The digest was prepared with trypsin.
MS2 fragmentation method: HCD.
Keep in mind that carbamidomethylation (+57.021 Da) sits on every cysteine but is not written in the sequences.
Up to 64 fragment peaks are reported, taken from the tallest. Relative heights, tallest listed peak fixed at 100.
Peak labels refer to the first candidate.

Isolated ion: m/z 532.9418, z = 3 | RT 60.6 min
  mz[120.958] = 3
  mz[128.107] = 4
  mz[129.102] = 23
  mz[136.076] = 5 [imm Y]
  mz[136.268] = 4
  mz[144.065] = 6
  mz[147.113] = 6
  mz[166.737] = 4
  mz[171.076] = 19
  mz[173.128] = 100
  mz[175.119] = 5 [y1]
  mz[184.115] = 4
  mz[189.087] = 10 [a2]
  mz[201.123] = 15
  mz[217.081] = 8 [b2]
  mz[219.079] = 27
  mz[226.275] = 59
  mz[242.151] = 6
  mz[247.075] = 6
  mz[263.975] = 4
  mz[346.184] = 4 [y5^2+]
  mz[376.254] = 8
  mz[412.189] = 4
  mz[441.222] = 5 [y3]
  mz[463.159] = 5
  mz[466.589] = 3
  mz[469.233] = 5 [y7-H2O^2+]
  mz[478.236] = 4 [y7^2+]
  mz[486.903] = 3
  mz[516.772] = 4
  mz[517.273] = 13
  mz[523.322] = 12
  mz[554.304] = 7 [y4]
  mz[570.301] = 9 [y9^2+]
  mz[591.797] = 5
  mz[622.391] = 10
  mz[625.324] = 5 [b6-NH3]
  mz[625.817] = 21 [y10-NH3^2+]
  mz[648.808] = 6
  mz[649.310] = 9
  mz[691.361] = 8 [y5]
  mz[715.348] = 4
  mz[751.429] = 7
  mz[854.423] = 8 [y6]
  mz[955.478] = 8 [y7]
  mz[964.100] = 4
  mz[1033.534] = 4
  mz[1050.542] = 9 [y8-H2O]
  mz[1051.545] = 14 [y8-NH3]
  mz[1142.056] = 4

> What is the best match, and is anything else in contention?
DTIQALTYHLHER
P(correct): 99%

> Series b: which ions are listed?
b2.